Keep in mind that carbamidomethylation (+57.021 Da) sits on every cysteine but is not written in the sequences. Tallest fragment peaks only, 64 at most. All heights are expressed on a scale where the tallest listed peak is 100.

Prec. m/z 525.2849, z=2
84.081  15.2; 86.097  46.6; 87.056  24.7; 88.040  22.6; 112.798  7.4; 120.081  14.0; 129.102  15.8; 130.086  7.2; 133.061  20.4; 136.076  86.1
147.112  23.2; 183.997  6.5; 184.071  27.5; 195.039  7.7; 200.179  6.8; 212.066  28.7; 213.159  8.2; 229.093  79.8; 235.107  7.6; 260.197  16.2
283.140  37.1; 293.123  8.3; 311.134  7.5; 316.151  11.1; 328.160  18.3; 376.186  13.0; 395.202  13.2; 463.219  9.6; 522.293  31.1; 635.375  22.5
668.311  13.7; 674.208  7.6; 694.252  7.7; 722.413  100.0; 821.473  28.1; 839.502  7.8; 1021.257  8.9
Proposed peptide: NNVSIDFLK (99%)
Calculated monoisotopic mass: 1048.5553 Da; Intensity explained: 65%; Bond coverage: 6 of 8; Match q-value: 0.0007; From protein: Ankyrin (Fjoh_4067, A5FCJ6); Order not fixed by the main ion series: D6-F7
Fragment ions:
- 84.08: imm(K-NH3)
- 86.10: imm(L/I)
- 87.06: a1
- 88.04: imm(D)
- 120.08: imm(F)
- 129.10: y1-H2O
- 130.09: y1-NH3
- 147.11: y1
- 212.07: b2-NH3
- 229.09: b2
- 260.20: y2
- 311.13: b3-NH3
- 316.15: SID internal
- 328.16: b3
- 376.19: IDF internal
- 463.22: SIDF internal
- 522.29: y4
- 635.38: y5
- 722.41: y6
- 821.47: y7

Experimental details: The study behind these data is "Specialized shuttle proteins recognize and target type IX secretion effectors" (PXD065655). Species: Flavobacterium johnsoniae. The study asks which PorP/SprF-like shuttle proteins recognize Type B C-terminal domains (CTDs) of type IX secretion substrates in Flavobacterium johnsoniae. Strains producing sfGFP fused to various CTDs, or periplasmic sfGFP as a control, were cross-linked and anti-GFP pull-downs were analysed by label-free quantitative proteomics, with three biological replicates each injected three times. Experimental condition: strain: CJ1827 (streptomycin-resistant derivative of ATCC 17061); material: cell lysate; medium: Casitone Yeast Extract (CYE); extract: anti-GFP co-immunoprecipitation after DSSO cross-linking. enzyme=trypsin. Mass spectrometer: Q Exactive Plus. Fragments with a clear isotope pattern were recalculated as singly charged ions.